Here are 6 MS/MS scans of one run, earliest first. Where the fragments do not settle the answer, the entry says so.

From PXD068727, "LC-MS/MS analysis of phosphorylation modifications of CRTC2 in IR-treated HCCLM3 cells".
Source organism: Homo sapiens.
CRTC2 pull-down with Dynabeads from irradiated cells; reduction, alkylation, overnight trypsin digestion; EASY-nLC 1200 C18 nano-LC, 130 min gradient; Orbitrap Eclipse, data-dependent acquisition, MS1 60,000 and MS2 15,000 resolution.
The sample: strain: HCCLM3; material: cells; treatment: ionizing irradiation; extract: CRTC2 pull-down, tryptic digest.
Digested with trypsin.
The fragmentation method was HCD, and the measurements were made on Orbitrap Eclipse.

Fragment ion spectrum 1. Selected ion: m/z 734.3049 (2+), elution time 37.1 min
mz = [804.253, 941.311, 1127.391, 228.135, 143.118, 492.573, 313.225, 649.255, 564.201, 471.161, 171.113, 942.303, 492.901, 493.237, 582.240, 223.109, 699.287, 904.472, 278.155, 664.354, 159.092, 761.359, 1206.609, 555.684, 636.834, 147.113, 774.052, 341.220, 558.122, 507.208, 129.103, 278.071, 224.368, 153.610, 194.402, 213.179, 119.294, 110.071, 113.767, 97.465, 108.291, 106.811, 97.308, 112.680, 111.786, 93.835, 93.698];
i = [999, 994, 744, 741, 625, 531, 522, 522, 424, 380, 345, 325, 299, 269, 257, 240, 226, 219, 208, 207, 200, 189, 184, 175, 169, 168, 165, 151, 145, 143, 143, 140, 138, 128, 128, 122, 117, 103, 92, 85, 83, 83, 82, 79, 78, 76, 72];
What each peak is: {"y6": 804.253, "y7": 941.311, "y8": 1127.391, "b3": 228.135, "a2": 143.118, "a4": 313.225, "y10++": 649.255, "y8++": 564.201, "y7++": 471.161, "b2": 171.113, "y5": 582.240, "y2": 278.155, "b6": 664.354, "imm(W)": 159.092, "y8-NH3++": 555.684, "y1": 147.113, "b4": 341.220, "y4-H2O": 507.208, "y1-H2O": 129.103, "imm(H)": 110.071}
Best match: AVGIWHC(cys)GSC(cam)MK
Conf.: high, 90%
Not ruled out: none
PTMs: cysteinylation on C7 and carbamidomethylation on C10
Formula: C60H94N18O17S4
Intensity explained: 64%
Protein match: Large ribosomal subunit protein eL43 (RPL37A, P61513)
Order taken from the database: A1-V2, G8-C10

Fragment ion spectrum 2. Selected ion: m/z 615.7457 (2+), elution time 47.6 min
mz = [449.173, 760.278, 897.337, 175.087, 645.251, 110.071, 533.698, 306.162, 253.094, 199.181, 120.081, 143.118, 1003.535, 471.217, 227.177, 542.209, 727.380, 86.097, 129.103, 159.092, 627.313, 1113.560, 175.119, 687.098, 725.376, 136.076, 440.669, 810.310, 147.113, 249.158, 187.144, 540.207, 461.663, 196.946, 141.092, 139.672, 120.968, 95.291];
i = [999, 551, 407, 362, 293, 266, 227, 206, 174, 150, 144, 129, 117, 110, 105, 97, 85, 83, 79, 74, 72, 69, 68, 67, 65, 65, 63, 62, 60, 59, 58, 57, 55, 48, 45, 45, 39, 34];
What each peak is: {"y6++": 449.173, "y5": 760.278, "y6": 897.337, "y4": 645.251, "imm(H)": 110.071, "y7-NH3++": 533.698, "a2": 306.162, "int. HD": 253.094, "imm(F)": 120.081, "b3": 471.217, "y7++": 542.209, "imm(W)": 159.092, "y1": 175.119}
Best match: FWHDTC(cys)FR
Conf.: high, 85%
Not ruled out: none
PTMs: cysteinylation on C6
Formula: C55H71N15O14S2
Intensity explained: 64%
Protein match: Four and a half LIM domains protein 1 (FHL1, Q13642)
Order taken from the database: T5-F7

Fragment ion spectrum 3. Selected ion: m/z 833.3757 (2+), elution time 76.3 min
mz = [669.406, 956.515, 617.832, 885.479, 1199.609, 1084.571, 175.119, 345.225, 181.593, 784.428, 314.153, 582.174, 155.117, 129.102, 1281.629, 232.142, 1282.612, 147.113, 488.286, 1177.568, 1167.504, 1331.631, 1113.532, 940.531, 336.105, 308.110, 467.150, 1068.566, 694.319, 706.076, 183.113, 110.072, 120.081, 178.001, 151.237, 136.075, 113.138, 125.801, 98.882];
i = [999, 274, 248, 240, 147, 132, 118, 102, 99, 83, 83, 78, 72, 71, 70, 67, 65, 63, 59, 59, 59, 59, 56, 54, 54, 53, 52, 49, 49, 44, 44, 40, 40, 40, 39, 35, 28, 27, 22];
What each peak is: {"y6": 669.406, "y9": 956.515, "y8": 885.479, "y11": 1199.609, "y10": 1084.571, "y1": 175.119, "y3": 345.225, "y7": 784.428, "b4": 582.174, "y2": 232.142, "b2": 336.105, "a2": 308.110, "b3": 467.150}
Best match: C(cys)LMDQATDPNILGR
Conf.: high, 85%
Not ruled out: none
PTMs: cysteinylation on C1
Formula: C66H112N20O24S3
Intensity explained: 60%
Protein match: DNA-dependent protein kinase catalytic subunit (PRKDC, P78527)
Order taken from the database: C1-L2, P9-I11

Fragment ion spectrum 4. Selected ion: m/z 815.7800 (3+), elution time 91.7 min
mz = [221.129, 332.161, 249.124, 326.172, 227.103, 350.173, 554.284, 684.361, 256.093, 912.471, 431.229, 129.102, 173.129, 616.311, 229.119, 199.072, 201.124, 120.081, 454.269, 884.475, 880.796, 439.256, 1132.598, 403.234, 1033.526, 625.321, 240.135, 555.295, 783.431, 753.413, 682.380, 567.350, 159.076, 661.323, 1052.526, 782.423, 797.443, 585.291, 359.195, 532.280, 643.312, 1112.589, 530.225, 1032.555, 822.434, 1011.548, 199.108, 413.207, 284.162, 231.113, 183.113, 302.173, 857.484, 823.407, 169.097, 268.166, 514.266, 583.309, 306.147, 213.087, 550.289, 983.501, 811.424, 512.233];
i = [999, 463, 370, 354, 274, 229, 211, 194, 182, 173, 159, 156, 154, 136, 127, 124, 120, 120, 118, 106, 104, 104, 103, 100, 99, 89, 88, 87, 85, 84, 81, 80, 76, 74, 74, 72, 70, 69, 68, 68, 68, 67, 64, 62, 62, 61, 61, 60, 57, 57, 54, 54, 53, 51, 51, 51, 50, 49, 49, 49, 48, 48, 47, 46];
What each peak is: {"y1-H2O": 129.102, "y5": 616.311, "y2-NH3": 201.124, "y20+++": 782.423, "y17++": 1032.555, "y7": 857.484, "b3": 268.166}
Best match: VPAIEENLLDDKHLLKPWDAK as its M+1 isotope
Conf.: low, 60%
Not ruled out: TGTTQSRSFRILAQITGTEHLK (very low, 10%)
Different peptides fit this precursor.

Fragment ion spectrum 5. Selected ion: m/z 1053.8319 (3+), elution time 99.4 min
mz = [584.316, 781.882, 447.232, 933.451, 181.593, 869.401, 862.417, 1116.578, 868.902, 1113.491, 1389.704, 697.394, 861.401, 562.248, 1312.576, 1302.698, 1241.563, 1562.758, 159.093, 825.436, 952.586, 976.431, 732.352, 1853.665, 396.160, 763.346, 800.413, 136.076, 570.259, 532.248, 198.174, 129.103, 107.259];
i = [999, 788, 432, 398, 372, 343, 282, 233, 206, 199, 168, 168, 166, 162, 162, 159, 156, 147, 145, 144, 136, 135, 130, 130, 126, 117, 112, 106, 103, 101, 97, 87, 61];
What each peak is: {"b18++": 933.451, "y7-NH3": 862.417, "b5": 562.248, "y6": 732.352, "y4": 532.248}
Best match: DLDFANDASSMLASAVEKLNEGFISQNDR as its M+2 isotope
Conf.: low, 45%
Not ruled out: none

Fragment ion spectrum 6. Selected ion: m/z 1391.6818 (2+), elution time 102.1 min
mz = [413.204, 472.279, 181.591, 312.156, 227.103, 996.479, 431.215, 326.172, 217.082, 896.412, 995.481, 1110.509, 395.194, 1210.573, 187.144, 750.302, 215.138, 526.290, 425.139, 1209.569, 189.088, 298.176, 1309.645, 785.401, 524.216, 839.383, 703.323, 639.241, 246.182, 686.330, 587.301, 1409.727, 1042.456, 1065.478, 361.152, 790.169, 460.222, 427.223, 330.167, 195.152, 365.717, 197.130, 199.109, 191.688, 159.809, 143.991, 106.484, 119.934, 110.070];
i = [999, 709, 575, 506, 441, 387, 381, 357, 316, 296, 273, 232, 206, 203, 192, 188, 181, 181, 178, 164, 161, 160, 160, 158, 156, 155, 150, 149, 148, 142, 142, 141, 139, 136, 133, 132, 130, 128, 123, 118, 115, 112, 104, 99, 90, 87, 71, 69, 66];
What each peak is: {"b3-H2O": 312.156, "b9": 996.479, "a2": 187.144, "b2": 215.138, "b12++": 686.330, "y11": 1409.727, "b4": 427.223, "b3": 330.167, "b2-H2O": 197.130}
Best match: TLDPNSPRDFIDSFLIRMQEEEK as its M+2 isotope
Conf.: low, 60%
Not ruled out: none